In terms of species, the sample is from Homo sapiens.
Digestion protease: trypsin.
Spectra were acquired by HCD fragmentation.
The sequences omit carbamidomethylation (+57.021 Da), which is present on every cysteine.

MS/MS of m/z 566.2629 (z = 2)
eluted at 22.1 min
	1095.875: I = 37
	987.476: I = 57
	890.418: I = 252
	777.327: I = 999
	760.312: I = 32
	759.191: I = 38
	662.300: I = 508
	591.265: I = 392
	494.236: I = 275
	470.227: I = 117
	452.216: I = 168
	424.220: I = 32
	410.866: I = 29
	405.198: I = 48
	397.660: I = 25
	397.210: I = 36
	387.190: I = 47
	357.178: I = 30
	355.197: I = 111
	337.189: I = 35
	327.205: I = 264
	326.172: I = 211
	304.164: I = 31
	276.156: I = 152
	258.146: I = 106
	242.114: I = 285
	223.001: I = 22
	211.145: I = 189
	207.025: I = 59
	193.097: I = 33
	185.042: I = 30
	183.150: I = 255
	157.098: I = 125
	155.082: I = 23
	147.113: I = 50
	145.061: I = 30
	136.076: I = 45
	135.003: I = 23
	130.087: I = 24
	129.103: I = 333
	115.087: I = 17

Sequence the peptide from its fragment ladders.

With m/z 566.2629 and charge 2+, the precursor has a neutral mass of 1130.511 Da.

For the y series, read from the C-terminus and start from water plus a proton (19.018):
y1 147.113: +128.095 = K
y2 276.156: +129.043 = E
y3 405.198: +129.042 = E
y? 591.265: +186.067 = perhaps W, or A + D, or E + G (order unknown)
y? 662.300: +71.035 = A
y? 777.327: +115.027 = D
y? 890.418: +113.091 = L/I
y? 987.476: +97.058 = P
Last y -> MH+ (whole peptide): 144.04 = perhaps G + S (order unknown)

Take a proton (1.007) as the start and read the b series from the N-terminus:
b2 145.061: +144.054 = perhaps G + S (order unknown)
b3 242.114: +97.053 = P
b4 355.197: +113.083 = L/I
b5 470.227: +115.030 = D

Combined: [144.054]PLDA[186.067]EEK. These steps give only the mass of each gap. L = Leu or Ile.

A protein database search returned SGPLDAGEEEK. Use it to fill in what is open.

Gap 144.054 -> SG (144.053)
Gap 186.067 -> GE (186.064)
Its calculated mass is 1130.509 Da, and the precursor gives 1130.511.

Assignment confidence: 0.99
Peak annotations:
y1+	147.113
y2+	276.156
y3+	405.198
y5+	591.265
y6+	662.300
y7+	777.327
y8+	890.418
y9+	987.476
y9++	494.236
b2+	145.061
b3+	242.114
b4+	355.197
b5+	470.227
y1-H2O+	129.103
y1-NH3+	130.087
y2-H2O+	258.146
y3-H2O+	387.190
b4-H2O+	337.189
b5-H2O+	452.216
a4+	327.205
internal GP	155.082
internal PL-CO	183.150
internal PL	211.145
internal PLD	326.172
internal LDAG	357.178
internal PLDA	397.210